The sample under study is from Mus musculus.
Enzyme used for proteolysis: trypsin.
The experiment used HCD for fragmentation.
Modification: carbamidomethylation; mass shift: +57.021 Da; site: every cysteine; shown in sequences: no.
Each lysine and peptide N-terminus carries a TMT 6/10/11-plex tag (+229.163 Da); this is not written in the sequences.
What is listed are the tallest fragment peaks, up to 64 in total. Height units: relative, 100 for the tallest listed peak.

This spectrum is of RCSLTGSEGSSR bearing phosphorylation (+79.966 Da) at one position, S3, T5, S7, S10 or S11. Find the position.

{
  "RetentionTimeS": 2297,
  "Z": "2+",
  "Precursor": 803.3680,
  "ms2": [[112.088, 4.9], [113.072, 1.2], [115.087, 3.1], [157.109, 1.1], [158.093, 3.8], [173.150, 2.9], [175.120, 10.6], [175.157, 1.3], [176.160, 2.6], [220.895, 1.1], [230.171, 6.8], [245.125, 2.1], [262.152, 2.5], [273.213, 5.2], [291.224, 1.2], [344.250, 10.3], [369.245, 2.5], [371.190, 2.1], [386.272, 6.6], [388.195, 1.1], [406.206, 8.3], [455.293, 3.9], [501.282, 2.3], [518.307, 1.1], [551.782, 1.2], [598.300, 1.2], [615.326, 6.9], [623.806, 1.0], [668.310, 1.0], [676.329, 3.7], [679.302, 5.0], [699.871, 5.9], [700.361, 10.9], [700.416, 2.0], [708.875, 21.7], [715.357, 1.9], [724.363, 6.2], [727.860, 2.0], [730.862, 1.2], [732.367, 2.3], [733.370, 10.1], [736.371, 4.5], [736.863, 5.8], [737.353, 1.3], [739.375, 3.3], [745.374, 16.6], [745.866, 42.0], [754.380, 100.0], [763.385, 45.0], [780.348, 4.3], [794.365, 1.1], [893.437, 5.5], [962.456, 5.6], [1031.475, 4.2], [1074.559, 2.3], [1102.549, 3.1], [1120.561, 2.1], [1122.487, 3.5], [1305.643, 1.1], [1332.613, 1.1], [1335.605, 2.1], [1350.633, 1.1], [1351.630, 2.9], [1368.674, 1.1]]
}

It is on S3, making the peptide RCS[Phospho]LTGSEGSSR. The ion evidence from y(8) at 780.348 and y(9) at 893.437 matches a modified S3 and not a modification on T5. The assignment to S3 agrees with y(7) at 679.302, y(8) at 780.348 and y(9) at 893.437, while the assignment to S7 does not. The evidence from y(4) at 406.206, y(7) at 679.302 and y(9) at 893.437 fits S3 and not S10.

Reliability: secure, 99%
Ion assignments:
ion	m/z
immonium R-NH3	112.088
y(1)-H2O	157.109
y(1)-NH3	158.093
y(1)	175.120
whole tag	230.171
y(2)-NH3	245.125
y(2)	262.152
b(1)	386.272
y(4)-H2O	388.195
y(4)	406.206
a(2)	518.307
b(8)-H3PO4²⁺	551.782
b(3)-H3PO4	615.326
b(10)-H3PO4²⁺	623.806
y(7)	679.302
prec-H3PO4²⁺	754.380
y(8)	780.348
prec-H2O²⁺	794.365
y(9)	893.437
y(10)-H3PO4	962.456
b(8)-H3PO4	1102.549
y(11)-H3PO4	1122.487